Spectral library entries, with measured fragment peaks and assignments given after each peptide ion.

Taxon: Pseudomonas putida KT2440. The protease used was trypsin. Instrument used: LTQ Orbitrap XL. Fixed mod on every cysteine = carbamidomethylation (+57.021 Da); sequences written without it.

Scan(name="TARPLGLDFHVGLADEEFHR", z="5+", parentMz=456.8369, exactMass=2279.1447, mass=np.array([175.119,459.246,312.177,588.287,217.136,563.277,596.352,532.289,256.172,717.328,832.359,723.409,582.318,537.256,671.426,531.284,403.232,329.194,545.784,903.390,731.887,695.353,285.134,285.642,350.169,558.352,171.112,504.269,400.162,230.128,870.479]), height=np.array([1.00,0.99,0.70,0.58,0.52,0.48,0.45,0.42,0.41,0.38,0.34,0.32,0.31,0.28,0.28,0.28,0.26,0.26,0.26,0.25,0.18,0.18,0.18,0.17,0.17,0.15,0.14,0.07,0.07,0.07,0.07]), annotation=["y1","y3","y2","y4","","","b6","","","y5","y6","","","y9 2+","","","b11 3+","b3","b10-H2O 2+","y7","","","internal FH","y4-H2O 2+","y5-H2O 2+","","internal LG","","internal DFH","y3 2+",""])
ID confidence: confident

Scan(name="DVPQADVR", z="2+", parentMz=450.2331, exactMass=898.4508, mass=np.array([343.185,187.108,274.187,70.066,685.364,412.182,588.308,226.119,460.253,334.672,67.539,72.081,86.097,215.102,175.118,185.165,115.087,129.103]), height=np.array([1.00,0.77,0.65,0.45,0.38,0.22,0.19,0.19,0.17,0.15,0.14,0.11,0.09,0.07,0.03,0.01,0.01,0.01]), annotation=["y6 2+","a2","y2","imm. P","y6","internal PQAD","y5","internal PQ","y4","y6-NH3 2+","","imm. V","","b2","y1","","",""])
ID confidence: confident